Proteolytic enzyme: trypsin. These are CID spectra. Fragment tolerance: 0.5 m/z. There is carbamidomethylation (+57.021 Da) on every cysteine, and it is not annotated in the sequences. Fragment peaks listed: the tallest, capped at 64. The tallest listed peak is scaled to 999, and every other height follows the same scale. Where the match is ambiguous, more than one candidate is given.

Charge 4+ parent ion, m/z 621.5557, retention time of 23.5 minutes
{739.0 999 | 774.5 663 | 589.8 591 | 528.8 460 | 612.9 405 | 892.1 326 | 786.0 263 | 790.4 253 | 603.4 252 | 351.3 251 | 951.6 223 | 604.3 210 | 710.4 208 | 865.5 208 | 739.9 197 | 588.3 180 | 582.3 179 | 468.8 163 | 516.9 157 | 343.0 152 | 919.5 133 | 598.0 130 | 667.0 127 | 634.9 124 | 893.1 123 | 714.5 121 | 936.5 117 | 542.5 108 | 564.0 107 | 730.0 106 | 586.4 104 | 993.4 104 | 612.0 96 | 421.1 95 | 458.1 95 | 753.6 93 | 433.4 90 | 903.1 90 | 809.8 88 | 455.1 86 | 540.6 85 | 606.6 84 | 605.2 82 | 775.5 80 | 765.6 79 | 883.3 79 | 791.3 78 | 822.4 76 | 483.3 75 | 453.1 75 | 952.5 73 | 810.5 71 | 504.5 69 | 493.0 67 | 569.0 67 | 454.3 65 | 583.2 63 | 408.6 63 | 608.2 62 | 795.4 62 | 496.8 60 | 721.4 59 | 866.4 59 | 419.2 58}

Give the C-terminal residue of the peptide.
Arginine, R.

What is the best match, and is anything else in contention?
1. KPSAVVPDAAAGSSGDKEDDKDAPR: secure, 99%

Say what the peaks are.
458.1 y4, 586.4 y5, 351.3 y6^2, 408.6 y7^2, 667.0 y12^2, 710.4 y13^2, 739.0 y14^2, 493.0 y14^3, 774.5 y15^2, 809.8 y16^2, 903.1 y18^2, 951.6 y19^2, 753.6 y23^3, 483.3 b5, 582.3 b6, 865.5 b9, 433.4 b9^2, 936.5 b10, 468.8 b10^2, 892.1 b19^2, 919.5 b10-NH3, 583.2 b6 isotope, 866.4 b9 isotope

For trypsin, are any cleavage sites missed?
2 missed: after K17 and K21.